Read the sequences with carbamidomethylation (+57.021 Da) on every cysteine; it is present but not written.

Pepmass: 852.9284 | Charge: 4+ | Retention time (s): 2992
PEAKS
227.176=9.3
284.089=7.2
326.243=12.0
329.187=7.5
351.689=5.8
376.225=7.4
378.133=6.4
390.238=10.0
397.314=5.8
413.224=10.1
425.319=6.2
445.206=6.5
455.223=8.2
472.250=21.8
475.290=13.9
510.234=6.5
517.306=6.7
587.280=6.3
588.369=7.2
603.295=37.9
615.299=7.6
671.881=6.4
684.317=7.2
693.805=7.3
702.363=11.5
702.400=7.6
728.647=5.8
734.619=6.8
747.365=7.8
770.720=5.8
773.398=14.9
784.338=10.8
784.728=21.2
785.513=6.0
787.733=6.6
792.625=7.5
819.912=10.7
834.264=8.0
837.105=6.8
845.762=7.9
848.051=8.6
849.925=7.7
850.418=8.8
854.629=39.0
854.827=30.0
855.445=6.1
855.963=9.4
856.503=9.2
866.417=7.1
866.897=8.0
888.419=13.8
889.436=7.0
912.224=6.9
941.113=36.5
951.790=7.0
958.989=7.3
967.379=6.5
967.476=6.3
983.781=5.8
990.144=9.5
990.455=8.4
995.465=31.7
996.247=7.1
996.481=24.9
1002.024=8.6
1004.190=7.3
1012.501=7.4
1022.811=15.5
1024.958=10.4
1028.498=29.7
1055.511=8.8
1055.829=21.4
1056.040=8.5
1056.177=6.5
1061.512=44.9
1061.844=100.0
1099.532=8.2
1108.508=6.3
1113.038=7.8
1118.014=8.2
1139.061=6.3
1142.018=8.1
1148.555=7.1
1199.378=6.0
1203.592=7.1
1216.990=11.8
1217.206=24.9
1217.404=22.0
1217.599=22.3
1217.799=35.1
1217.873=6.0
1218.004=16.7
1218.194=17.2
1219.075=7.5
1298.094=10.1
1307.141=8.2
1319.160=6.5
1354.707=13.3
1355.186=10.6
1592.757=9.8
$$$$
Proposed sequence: LLVVYPWTQRFFEHFGDLSNADAVMNNPK (90%)
Mods: none; Calculated mass: 3407.6761 Da; Share of listed intensity explained: 38%; Order not fixed by the main ion series: P6-T8, Q9-F11, F12-H14, F15-A21, P28-K29
Annotated peaks: [(1061.844, "y27+++ isotope"), (1061.512, "y27+++"), (603.295, "y5"), (941.113, "y24+++"), (995.465, "y25+++"), (1028.498, "y26+++"), (472.250, "y4"), (1055.829, "b27+++"), (773.398, "y7"), (475.290, "LVVY internal"), (888.419, "y8"), (326.243, "b3"), (702.363, "y6"), (1592.757, "y15"), (227.176, "b2"), (1055.511, "y10-H2O"), (1002.024, "b16-H2O++"), (455.223, "y4-NH3"), (702.400, "b11++"), (1219.075, "y21++"), (588.369, "b5"), (425.319, "b4"), (351.689, "y6++")]

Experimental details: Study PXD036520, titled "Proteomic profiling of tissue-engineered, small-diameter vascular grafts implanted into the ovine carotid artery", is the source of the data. This sample is of Ovis aries origin. The enzyme used for digestion was trypsin. Instrument used: timsTOF Pro.